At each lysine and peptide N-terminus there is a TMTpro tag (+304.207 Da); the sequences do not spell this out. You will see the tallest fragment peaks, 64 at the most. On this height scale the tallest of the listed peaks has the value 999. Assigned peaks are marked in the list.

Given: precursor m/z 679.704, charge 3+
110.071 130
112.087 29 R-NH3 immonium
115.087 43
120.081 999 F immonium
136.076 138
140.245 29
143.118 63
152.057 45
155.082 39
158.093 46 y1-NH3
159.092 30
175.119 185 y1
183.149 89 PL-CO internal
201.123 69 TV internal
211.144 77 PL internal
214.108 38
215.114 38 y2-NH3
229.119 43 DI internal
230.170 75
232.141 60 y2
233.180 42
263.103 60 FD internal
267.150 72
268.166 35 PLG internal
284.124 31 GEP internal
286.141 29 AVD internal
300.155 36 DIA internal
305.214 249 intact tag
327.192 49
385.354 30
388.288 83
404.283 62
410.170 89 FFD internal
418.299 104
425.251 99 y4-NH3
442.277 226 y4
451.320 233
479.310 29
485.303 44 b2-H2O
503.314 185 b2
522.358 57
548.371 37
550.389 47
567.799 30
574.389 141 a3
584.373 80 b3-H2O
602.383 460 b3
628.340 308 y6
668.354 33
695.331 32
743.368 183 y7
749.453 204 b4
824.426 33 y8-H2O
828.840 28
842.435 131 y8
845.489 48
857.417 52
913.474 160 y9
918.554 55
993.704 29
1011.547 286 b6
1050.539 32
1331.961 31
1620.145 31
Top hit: PTVFFDIAVDGEPLGR - 99%
Modified residues: only the fixed ones; Share of listed intensity explained: 72%; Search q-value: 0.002; Source protein: Peptidyl-prolyl cis-trans isomerase A (PPIA, P62937); Residues: 4-19; Cleavage: one end was not made by the enzyme; Residues the ladder does not order: P1-T2, F5-D6, G11-E12, P13-L14

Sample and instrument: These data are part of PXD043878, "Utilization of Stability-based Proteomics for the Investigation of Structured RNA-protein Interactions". Species: Homo sapiens. Sample conditions: strain: LNCaP; material: nuclear lysate. Protease used: trypsin. Fragmentation: HCD; instrument: Orbitrap Exploris 480.